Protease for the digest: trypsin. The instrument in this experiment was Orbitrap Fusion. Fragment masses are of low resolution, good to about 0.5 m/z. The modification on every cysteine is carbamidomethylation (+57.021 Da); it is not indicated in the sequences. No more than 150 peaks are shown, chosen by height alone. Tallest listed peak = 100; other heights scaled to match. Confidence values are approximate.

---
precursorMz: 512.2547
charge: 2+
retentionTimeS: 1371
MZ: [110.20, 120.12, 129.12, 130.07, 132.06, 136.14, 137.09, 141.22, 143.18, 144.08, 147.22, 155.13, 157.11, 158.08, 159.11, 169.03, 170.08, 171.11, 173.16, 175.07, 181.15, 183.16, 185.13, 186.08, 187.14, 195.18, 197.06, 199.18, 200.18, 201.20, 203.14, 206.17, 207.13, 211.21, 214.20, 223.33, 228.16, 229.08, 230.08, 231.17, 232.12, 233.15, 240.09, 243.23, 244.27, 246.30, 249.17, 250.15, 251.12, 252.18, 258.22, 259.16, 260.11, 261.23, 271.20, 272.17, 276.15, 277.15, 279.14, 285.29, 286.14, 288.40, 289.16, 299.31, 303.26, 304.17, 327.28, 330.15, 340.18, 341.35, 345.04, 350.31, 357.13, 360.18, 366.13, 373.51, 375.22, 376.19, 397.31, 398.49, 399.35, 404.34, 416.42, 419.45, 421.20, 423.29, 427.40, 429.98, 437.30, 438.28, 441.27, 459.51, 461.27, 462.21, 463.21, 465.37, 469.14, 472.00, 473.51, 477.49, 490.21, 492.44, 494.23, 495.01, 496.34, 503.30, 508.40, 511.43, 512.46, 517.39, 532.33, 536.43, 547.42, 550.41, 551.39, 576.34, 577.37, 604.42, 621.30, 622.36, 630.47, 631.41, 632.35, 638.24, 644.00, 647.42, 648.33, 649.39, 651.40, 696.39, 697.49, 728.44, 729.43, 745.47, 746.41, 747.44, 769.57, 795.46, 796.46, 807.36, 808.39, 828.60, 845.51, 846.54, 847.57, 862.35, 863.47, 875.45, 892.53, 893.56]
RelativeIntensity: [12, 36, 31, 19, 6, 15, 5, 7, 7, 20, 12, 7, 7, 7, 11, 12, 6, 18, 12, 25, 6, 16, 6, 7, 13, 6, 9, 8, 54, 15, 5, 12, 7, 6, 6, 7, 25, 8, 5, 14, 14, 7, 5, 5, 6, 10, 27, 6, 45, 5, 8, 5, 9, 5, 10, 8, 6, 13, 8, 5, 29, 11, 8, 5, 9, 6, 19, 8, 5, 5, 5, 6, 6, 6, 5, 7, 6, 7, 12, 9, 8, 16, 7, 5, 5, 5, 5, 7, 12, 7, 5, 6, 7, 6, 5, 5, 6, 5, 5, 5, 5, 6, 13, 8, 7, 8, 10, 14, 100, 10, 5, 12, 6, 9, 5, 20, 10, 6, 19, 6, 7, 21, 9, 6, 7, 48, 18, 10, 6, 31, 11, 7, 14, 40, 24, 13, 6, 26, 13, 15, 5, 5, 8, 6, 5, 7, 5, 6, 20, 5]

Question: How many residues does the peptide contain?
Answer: It contains 8 residues.

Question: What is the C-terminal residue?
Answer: Arginine, symbol R.

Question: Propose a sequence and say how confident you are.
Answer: MFNNLTQR
Assignment confidence: 99%

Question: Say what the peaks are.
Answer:
| m/z | ion |
|---|---|
| 175.07 | y1 +R |
| 303.26 | y2 +Q |
| 404.34 | y3 +T |
| 517.39 | y4 +L |
| 631.41 | y5 +N |
| 745.47 | y6 +N |
| 892.53 | y7 +F |
| 279.14 | b2 +MF |
| 375.22 | b3-H2O |
| 376.19 | b3-NH3 |
| 490.21 | b4-NH3 |
| 251.12 | a2 |
| 503.30 | precursor-H2O++ |
| 120.12 | immonium F |
| 632.35 | y5 isotope |
| 746.41 | y6 isotope |
| 893.56 | y7 isotope |